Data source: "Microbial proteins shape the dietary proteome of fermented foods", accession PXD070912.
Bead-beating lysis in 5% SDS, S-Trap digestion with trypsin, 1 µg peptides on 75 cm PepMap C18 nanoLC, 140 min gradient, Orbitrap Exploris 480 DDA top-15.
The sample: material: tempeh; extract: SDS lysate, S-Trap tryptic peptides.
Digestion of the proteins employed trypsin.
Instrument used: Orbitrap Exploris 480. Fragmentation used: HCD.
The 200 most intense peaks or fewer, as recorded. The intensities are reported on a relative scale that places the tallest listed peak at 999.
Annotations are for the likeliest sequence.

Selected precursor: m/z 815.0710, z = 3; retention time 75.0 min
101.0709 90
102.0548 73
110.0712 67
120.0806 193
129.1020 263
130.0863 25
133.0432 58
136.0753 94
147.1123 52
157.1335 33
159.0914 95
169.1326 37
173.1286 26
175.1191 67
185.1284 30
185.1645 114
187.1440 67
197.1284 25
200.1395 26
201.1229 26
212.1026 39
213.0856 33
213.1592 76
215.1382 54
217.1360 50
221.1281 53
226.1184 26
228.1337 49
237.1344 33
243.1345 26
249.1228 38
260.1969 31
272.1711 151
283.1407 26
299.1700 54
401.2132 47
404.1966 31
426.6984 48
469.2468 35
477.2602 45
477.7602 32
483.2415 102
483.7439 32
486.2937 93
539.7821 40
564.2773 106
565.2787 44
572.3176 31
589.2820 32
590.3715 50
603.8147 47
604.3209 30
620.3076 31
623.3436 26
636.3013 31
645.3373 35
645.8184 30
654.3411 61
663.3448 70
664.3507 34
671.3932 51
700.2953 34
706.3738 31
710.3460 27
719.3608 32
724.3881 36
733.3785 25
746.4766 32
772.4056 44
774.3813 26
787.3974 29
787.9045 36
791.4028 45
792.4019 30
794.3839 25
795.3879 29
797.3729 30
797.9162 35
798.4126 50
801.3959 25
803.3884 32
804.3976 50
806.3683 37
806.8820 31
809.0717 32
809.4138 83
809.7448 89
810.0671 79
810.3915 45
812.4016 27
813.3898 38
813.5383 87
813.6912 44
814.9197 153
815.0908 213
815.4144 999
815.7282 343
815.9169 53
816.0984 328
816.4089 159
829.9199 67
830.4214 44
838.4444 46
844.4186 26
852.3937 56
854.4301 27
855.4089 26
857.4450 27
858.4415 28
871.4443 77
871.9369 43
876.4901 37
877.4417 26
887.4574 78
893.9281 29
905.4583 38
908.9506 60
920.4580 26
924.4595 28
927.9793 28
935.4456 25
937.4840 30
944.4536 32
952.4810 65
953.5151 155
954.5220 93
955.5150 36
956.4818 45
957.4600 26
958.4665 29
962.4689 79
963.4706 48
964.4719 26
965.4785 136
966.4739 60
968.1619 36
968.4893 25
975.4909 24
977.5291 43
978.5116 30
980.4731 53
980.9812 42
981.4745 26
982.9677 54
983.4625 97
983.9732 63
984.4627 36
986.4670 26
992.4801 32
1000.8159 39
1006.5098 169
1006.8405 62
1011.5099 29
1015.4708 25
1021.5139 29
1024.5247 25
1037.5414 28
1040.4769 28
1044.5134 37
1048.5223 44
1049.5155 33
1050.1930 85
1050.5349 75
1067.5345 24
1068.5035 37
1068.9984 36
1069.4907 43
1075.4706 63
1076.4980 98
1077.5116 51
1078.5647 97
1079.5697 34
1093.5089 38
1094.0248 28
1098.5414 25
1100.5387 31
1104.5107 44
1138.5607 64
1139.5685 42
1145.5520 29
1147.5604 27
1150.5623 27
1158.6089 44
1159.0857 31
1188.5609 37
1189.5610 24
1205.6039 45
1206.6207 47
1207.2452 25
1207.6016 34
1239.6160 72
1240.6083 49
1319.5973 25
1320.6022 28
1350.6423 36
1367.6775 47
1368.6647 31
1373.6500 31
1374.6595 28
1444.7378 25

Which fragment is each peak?
175.1191 (y1+ +R) | 272.1711 (y2+ +P) | 401.2132 (y3+ +E) | 564.2773 (y4+ +Y) | 663.3448 (y5+ +V) | 791.4028 (y6+ +Q) | 962.4689 (y8+ +GN) | 1076.4980 (y9+ +N) | 1319.5973 (y12+ +GDA) | 249.1228 (b2+ +FT) | 706.3738 (b6+) | 876.4901 (b8+ +GI) | 977.5291 (b9+ +T) | 1367.6775 (b13+) | 645.3373 (y5-H2O+) | 774.3813 (y6-NH3+) | 944.4536 (y8-H2O+) | 1350.6423 (b13-NH3+) | 221.1281 (a2+) | 809.0717 (prec-H2O+++) | 101.0709 (immonium Q) | 102.0548 (immonium E) | 120.0806 (immonium F) | 136.0753 (immonium Y) | 565.2787 (y4+ isotope) | 664.3507 (y5+ isotope) | 792.4019 (y6+ isotope) | 963.4706 (y8+ isotope) | 964.4719 (y8+ 2nd isotope) | 1320.6022 (y12+ isotope)

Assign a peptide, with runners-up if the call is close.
{"FTTDKIGITFGDANGNQVYEPR": "99%"}